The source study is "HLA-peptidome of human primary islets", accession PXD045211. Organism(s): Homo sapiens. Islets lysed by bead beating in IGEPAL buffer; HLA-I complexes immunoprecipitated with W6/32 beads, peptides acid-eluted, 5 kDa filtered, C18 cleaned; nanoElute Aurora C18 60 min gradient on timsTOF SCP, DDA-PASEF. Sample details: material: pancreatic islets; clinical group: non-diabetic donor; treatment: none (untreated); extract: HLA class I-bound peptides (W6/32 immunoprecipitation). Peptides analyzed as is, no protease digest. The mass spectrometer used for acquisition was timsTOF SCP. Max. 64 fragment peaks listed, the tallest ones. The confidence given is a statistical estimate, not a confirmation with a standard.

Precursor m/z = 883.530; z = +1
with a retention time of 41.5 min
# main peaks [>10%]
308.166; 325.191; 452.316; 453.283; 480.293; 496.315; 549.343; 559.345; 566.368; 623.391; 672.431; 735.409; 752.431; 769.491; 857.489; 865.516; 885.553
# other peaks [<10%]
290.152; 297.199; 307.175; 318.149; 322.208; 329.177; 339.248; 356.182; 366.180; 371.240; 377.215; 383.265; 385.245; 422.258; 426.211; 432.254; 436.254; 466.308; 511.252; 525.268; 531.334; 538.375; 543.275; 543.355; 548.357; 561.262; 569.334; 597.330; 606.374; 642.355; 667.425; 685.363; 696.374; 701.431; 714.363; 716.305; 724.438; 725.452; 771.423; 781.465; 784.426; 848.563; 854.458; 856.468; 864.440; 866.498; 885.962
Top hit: NPLKLGEL 99%
PTMs: none | Elemental formula: C40H70N10O12 | Calculated mass: 882.5175 Da | Bonds covered: 7 of 7 | Taxon: Homo sapiens | Measured neutral mass: 882.523 Da
Fragment matches: 325.191 is b3; 436.254 is b4-NH3; 453.283 is b4; 538.375 is a5; 548.357 is b5-H2O; 549.343 is b5-NH3; 559.345 is y5; 566.368 is b5; 623.391 is b6; 672.431 is y6; 724.438 is a7; 735.409 is b7-NH3; 752.431 is b7; 769.491 is y7; 865.516 is precursor-H2O; 866.498 is precursor-NH3